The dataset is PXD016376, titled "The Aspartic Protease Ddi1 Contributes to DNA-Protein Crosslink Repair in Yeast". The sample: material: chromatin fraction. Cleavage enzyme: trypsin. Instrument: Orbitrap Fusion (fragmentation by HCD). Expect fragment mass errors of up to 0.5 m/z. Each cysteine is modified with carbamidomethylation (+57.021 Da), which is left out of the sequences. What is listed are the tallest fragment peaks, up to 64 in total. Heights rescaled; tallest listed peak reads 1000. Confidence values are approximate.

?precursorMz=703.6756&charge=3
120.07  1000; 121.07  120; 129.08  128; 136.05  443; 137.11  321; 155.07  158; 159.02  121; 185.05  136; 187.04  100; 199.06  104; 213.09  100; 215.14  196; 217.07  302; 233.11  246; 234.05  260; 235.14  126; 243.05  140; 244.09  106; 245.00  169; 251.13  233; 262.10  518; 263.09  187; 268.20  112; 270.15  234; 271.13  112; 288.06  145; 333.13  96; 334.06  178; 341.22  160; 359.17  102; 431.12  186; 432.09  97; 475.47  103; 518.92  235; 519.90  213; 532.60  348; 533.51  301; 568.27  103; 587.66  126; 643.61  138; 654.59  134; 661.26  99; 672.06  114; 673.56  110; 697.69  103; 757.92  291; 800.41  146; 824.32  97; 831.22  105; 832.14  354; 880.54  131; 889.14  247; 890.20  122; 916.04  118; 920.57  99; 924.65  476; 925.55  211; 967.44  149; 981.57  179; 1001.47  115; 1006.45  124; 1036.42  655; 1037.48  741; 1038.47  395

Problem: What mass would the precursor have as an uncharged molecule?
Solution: M = (m/z − 1.00728) × 3 = 2108.005 Da.

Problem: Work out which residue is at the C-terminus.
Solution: K = lysine.

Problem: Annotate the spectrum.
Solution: 155.07 y1; 268.20 y2; 532.60 y4; 661.26 y5; 824.32 y6; 1036.42 y8; 518.92 y8^2+; 757.92 y12^2+; 889.14 y14^2+; 924.65 y15^2+; 981.57 y16^2+; 262.10 b2; 333.13 b3; 251.13 y2-17; 245.00 b2-17; 234.05 a2; 431.12 y3 or b4-17; 643.61 b11^2+ or y10^2+; 697.69 p-18^3+; 120.07 immonium F; 136.05 immonium Y

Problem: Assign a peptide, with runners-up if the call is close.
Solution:
1. FNADFIDNK[Label:13C(6)15N(2)]PDYETYIK[Label:13C(6)15N(2)] - very high, 99%

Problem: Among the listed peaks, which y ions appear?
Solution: y1, y2, y4, y5, y6, y8, y12, y14, y15 and y16.

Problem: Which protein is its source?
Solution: SAGA complex/NuA4 acetyltransferase complex subunit TRA1 (TRA1, P38811), residues 3296 to 3312.